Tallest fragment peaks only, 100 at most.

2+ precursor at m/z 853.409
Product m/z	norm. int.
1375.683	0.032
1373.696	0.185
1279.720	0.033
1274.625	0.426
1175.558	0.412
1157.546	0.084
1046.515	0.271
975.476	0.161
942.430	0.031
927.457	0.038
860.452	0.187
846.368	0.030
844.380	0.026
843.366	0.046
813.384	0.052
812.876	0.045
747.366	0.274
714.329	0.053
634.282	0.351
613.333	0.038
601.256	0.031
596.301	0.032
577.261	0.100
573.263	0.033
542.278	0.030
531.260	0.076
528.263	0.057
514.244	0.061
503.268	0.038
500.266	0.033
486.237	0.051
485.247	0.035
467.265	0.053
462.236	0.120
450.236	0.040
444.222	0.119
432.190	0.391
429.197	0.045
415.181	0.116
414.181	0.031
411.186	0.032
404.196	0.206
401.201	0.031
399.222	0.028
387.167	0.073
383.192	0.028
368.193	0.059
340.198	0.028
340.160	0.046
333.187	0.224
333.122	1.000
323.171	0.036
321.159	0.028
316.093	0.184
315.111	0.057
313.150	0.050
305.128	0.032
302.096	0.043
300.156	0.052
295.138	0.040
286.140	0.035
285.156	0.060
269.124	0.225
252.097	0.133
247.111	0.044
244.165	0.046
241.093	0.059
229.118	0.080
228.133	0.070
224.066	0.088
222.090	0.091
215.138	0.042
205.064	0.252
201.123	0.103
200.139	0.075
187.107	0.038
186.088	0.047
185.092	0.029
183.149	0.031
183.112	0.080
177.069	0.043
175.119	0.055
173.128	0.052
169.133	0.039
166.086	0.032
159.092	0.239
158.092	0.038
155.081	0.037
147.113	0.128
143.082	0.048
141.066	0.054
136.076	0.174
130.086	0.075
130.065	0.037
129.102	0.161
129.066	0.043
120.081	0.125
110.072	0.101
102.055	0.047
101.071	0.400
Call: M(ox)GQVVEADILGDEWK
Estimated confidence: secure
Runners-up: none
PTMs: oxidation on M1; Formula: C74H116N18O26S; Calculated monoisotopic mass: 1704.8029 Da; Matched intensity: 72%; Backbone bonds with an ion: 12 of 14; Measured neutral mass: 1704.803 Da; Residues whose order the peaks leave open: M1-G2, E13-W14
What each peak is:
mz,ion
101.07,imm. Q
102.06,imm. E
129.10,y(1)-H2O
130.09,y(1)-NH3
141.07,b(2)-CH4SO
147.11,y(1)
158.09,int GQ-CO
159.09,imm. W
177.07,a(2)
186.09,int GQ
200.14,int QV-CO
201.12,int VE-CO
205.06,b(2)
228.13,int QV
229.12,int VE
269.12,b(3)-CH4SO
285.16,int GQV
286.14,int LGD
300.16,int VEA
302.10,int GDE
305.13,a(3)
315.11,b(3)-H2O
316.09,b(3)-NH3
333.12,b(3)
368.19,b(4)-CH4SO
399.22,int VVEA
404.20,a(4)
414.18,b(4)-H2O
415.18,int VEAD
429.20,int EADI
432.19,b(4)
444.22,y(3)-H2O
462.24,y(3)
503.27,a(5)
531.26,b(5)
577.26,y(4)
596.30,b(6)-CH4SO
634.28,y(5)
747.37,y(6)
846.37,b(8)
860.45,y(7)
942.43,b(9)-NH3
975.48,y(8)
1046.52,y(9)
1157.55,y(10)-H2O
1175.56,y(10)
1274.63,y(11)
1373.70,y(12)

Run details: The sample originates from Drosophila melanogaster. Digestion enzyme: trypsin. Recorded with HCD fragmentation (instrument: Q Exactive).